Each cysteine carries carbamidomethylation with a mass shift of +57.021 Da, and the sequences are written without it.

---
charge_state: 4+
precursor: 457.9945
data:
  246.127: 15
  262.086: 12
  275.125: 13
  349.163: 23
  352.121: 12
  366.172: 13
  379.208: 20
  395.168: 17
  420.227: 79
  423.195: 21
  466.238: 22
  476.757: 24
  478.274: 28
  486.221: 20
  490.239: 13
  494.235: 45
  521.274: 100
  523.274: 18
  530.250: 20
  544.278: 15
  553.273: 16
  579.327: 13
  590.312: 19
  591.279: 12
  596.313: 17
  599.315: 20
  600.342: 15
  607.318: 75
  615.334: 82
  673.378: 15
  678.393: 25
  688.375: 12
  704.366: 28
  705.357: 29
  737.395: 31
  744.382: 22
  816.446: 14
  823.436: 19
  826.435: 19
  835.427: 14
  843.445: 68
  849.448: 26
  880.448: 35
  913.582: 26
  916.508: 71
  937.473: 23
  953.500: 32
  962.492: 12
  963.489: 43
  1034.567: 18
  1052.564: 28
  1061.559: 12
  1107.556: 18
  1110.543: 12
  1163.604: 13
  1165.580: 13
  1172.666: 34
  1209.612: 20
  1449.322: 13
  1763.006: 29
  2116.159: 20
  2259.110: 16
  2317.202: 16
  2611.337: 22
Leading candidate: VEHGALVHHAGTVTCLK
Posterior probability: 0.99
Modifications: only the fixed ones | Chemical formula: C79H129N25O23S | Calculated monoisotopic mass: 1827.9414 Da | Mass error: +4.1 ppm | Matched intensity: 35% | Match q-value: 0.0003 | Residues whose order the peaks leave open: V1-H3, V7-H8, A10-T12, C15-K17
Fragment annotation: y3 at 420.227; y4 at 521.274; y8 at 849.448; b3 at 366.172; b4 at 423.195; b5 at 494.235; b6 at 607.318; b8 at 843.445; b12 at 1209.612; y6-NH3 at 704.366; b7-H2O at 688.375; b9-H2O at 962.492; a5 at 466.238; a6 at 579.327; internal HGAL at 379.208; internal EHGA at 395.168

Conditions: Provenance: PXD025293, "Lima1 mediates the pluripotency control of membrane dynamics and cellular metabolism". Taxon: Mus musculus. Sample details: treatment: proximity-dependent biotinylation of Lima1 interactors; extract: anti-biotin antibody enrichment of biotinylated peptides. Digestion of the proteins employed trypsin. Recorded on timsTOF Pro. Fragment peaks have been charge-reduced to 1+ wherever their charge could be determined.